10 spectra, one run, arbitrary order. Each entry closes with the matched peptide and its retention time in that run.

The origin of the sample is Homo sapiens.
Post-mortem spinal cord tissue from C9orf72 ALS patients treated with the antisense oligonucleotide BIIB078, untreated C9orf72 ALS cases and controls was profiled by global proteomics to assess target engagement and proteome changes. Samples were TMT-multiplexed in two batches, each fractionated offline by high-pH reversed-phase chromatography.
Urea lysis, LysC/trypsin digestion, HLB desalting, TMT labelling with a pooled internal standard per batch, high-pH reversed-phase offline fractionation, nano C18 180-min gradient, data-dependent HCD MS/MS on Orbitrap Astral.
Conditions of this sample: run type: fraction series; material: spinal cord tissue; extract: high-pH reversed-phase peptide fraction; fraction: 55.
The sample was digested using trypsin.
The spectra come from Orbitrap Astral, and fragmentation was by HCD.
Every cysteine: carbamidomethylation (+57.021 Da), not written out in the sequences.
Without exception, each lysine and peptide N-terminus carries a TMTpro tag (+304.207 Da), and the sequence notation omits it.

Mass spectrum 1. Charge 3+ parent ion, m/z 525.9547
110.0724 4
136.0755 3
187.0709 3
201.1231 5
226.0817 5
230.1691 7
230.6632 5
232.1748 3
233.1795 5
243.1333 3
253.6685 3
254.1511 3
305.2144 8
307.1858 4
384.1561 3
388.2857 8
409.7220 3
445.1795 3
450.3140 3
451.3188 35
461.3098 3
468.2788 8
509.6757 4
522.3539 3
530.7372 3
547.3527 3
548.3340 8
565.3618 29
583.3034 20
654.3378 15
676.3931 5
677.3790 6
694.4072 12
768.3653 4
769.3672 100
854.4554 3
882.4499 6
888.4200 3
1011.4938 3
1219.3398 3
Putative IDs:
* YDADLENK - 99%
What each peak is: 769.3672: b(4); 451.3188: y(1); 565.3618: y(2); 583.3034: b(2); 654.3378: b(3); 694.4072: y(3); 305.2144: tag ion; 548.3340: y(2)-NH3; 468.2788: b(1); 882.4499: b(5); 677.3790: y(3)-NH3; 676.3931: y(3)-H2O; 187.0709: internal-DA; 243.1333: internal-LE; 547.3527: y(2)-H2O; 854.4554: a(5); 1011.4938: b(6); 136.0755: imm Y
RT: 4.1 min

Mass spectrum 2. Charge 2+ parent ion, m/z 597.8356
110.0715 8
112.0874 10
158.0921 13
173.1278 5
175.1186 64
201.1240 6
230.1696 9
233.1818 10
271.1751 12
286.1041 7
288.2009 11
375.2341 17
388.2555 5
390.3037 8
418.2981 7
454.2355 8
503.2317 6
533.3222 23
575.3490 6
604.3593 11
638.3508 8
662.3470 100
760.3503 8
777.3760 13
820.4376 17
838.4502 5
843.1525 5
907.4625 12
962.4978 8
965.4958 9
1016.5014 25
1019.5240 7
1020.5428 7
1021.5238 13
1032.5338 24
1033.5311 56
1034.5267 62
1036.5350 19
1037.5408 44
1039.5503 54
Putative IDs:
* LDASESLR - 99%
What each peak is: 662.3470: y(6); 175.1186: y(1); 533.3222: b(2); 375.2341: y(3); 820.4376: b(5); 777.3760: y(7); 158.0921: y(1)-NH3; 271.1751: y(2)-NH3; 907.4625: b(6); 604.3593: b(3); 288.2009: y(2); 112.0874: imm R-NH3; 760.3503: y(7)-NH3; 390.3037: a(1); 1020.5428: b(7); 418.2981: b(1); 201.1240: internal-SL; 173.1278: internal-SL-CO
RT: 3.3 min

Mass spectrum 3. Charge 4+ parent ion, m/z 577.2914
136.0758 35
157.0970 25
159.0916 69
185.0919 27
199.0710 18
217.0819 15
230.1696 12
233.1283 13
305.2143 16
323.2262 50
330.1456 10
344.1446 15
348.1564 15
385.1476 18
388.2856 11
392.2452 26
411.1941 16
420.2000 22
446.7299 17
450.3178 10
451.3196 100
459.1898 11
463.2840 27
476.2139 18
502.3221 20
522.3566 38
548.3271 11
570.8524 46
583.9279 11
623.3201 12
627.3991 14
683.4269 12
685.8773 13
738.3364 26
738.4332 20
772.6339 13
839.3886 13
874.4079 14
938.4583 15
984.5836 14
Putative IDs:
* SACDTVDTWLDDTAK - 99%
What each peak is: 451.3196: y(1); 159.0916: imm W; 522.3566: y(2); 463.2840: b(2); 392.2452: b(1); 738.3364: b(4); 738.4332: y(4); 305.2143: tag ion; 344.1446: internal-LDD; 938.4583: b(6); 839.3886: b(5); 623.3201: b(3)
RT: 9.9 min

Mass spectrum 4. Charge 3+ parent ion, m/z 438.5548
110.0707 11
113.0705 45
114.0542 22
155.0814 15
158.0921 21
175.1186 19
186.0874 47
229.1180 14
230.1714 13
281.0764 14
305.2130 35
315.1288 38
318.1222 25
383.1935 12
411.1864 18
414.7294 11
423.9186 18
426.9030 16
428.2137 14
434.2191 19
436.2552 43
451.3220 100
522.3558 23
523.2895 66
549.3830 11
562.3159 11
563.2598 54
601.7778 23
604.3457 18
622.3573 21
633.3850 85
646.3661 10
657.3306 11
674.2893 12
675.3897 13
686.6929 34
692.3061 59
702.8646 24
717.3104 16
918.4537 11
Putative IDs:
* MSVEEVCR - 99%
What each peak is: 523.2895: b(2); 692.3061: y(5); 563.2598: y(4); 436.2552: b(1); 305.2130: tag ion; 318.1222: y(2)-NH3; 622.3573: b(3); 158.0921: y(1)-NH3; 175.1186: y(1); 434.2191: y(3); 604.3457: b(3)-H2O; 674.2893: y(5)-H2O; 657.3306: precursor²⁺
RT: 2.9 min

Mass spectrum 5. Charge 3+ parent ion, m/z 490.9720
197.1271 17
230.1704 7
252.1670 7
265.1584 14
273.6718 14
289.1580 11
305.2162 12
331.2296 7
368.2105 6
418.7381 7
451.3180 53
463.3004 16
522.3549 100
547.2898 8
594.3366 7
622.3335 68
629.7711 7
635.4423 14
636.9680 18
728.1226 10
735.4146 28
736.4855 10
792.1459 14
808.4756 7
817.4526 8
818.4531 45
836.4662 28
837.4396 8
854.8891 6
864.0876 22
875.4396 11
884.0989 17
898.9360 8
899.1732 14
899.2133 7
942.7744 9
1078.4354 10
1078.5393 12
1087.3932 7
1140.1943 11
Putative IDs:
* WMLTLAK - 98%
What each peak is: 522.3549: y(2); 622.3335: b(2); 451.3180: y(1); 818.4531: b(4)-H2O; 836.4662: b(4); 735.4146: b(3); 463.3004: a(1); 635.4423: y(3); 736.4855: y(4); 594.3366: a(2)
RT: 12.0 min

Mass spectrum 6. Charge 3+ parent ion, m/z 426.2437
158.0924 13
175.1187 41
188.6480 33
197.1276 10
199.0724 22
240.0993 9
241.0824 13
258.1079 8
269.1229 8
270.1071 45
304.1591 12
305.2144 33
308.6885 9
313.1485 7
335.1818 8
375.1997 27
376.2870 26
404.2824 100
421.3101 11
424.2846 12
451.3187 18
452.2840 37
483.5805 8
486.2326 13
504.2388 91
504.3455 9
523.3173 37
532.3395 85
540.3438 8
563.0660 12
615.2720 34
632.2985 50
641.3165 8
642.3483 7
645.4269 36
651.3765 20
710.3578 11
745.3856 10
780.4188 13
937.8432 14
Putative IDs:
* VQLQEAER - 99%
What each peak is: 404.2824: b(1); 504.2388: y(4); 532.3395: b(2); 632.2985: y(5); 175.1187: y(1); 645.4269: b(3); 615.2720: y(5)-NH3; 305.2144: tag ion; 375.1997: y(3); 376.2870: a(1); 486.2326: y(4)-H2O; 158.0924: y(1)-NH3; 304.1591: y(2); 745.3856: y(6); 504.3455: a(2); 240.0993: internal-QE-H2O; 258.1079: internal-QE
RT: 2.4 min

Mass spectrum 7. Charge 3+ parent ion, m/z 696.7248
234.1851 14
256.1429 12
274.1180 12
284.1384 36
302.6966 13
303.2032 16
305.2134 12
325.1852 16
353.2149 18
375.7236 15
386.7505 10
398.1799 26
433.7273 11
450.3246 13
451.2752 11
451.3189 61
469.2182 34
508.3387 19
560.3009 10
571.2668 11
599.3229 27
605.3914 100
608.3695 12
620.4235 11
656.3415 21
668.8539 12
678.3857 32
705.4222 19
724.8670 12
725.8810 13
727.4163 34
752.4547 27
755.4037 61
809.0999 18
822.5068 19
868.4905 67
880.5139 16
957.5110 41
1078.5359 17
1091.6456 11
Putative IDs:
* MYGVLPWNAFPGK - 99%
What each peak is: 605.3914: y(3); 868.4905: b(5); 451.3189: y(1); 755.4037: b(4); 284.1384: internal-PW; 727.4163: a(4); 469.2182: internal-PWNA; 752.4547: y(4); 599.3229: b(2); 398.1799: internal-PWN; 656.3415: b(3); 508.3387: y(2); 303.2032: y(3)²⁺; 305.2134: tag ion; 256.1429: internal-PW-CO
RT: 15.5 min

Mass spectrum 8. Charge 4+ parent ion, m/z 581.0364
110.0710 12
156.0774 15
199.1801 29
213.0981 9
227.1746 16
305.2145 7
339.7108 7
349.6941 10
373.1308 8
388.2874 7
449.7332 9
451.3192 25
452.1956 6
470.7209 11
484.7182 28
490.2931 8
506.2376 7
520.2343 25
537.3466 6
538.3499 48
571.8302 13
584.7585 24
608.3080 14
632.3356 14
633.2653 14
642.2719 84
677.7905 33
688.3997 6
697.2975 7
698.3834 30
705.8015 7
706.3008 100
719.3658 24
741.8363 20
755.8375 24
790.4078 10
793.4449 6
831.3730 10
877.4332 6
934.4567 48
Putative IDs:
* HNCDHAEDAGVICSK - 99%
What each peak is: 706.3008: b(10)²⁺; 642.2719: b(8)²⁺; 538.3499: y(2); 677.7905: b(9)²⁺; 698.3834: y(3); 484.7182: b(5)²⁺; 451.3192: y(1); 520.2343: b(6)²⁺; 584.7585: b(7)²⁺; 755.8375: b(11)²⁺; 633.2653: b(8)-H2O²⁺; 110.0710: imm H; 470.7209: y(14)⁴⁺; 349.6941: y(3)²⁺; 831.3730: b(4); 305.2145: tag ion; 697.2975: b(10)-H2O²⁺; 452.1956: b(9)³⁺
RT: 1.7 min

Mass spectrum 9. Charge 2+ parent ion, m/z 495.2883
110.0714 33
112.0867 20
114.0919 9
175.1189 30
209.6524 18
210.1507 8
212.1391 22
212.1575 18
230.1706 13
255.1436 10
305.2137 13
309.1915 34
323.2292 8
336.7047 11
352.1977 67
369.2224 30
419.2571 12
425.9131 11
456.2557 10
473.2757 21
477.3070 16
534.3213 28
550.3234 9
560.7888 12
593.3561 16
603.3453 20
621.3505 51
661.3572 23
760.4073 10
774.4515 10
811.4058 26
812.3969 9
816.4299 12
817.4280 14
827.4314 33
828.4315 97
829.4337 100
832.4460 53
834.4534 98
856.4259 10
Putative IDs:
* TAGSPPR - 98%
What each peak is: 352.1977: y(3)-NH3; 621.3505: b(4); 369.2224: y(3); 175.1189: y(1); 534.3213: b(3); 112.0867: imm R-NH3; 603.3453: b(4)-H2O; 593.3561: a(4); 305.2137: tag ion; 255.1436: y(2)-NH3; 456.2557: y(4)
RT: 1.5 min

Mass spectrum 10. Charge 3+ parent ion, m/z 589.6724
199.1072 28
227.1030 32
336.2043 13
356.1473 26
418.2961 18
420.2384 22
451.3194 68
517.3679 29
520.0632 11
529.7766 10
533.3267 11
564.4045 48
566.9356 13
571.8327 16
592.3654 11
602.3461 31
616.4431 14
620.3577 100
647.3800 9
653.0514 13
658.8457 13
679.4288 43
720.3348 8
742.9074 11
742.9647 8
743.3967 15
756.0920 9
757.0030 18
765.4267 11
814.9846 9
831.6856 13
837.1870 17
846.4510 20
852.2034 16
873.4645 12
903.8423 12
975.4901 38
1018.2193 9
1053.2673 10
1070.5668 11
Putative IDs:
* DISPEEIDLK - 99%
What each peak is: 620.3577: b(3); 451.3194: y(1); 564.4045: y(2); 679.4288: y(3); 975.4901: b(6); 227.1030: internal-PE; 602.3461: b(3)-H2O; 199.1072: internal-PE-CO; 356.1473: internal-PEE; 420.2384: b(1); 846.4510: b(5); 1070.5668: b(7)-H2O; 592.3654: a(3); 533.3267: b(2)
RT: 8.7 min